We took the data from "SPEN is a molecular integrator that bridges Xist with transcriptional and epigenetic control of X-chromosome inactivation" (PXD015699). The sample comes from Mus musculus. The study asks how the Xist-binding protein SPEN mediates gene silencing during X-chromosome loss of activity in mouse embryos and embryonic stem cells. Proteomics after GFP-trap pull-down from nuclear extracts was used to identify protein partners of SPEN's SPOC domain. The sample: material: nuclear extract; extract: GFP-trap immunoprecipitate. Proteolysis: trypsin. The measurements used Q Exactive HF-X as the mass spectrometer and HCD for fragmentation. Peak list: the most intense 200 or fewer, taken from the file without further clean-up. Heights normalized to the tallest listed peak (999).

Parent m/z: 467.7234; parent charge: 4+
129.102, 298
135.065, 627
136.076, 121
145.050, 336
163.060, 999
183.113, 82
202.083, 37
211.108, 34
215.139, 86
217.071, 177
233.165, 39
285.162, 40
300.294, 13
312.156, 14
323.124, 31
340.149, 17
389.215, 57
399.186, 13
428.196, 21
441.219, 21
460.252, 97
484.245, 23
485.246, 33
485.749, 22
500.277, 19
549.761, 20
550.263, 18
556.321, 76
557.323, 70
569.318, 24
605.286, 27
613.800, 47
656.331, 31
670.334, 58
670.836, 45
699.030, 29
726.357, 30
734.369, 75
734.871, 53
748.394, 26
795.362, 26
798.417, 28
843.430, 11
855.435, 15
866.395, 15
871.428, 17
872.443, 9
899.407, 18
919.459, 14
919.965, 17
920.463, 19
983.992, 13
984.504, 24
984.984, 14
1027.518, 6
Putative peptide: SKPGAAMVEMADGYAVDR
ID confidence: fairly high, 90%
Calculated mass: 1866.8604 Da | Precursor error: +2.2 ppm | Cleavages seen: 6 of 17 | Protein match: Heterogeneous nuclear ribonucleoprotein L (Hnrnpl, Q8R081) | Position in protein: 414-431 | Residues whose order the peaks leave open: S1-E9, D12-G13, V16-R18
Peak identities: 136.076 is Imm-Y; 312.156 is y(5)^2; 389.215 is y(3); 460.252 is y(4); 795.362 is y(7); 866.395 is y(8); 871.428 is b(9)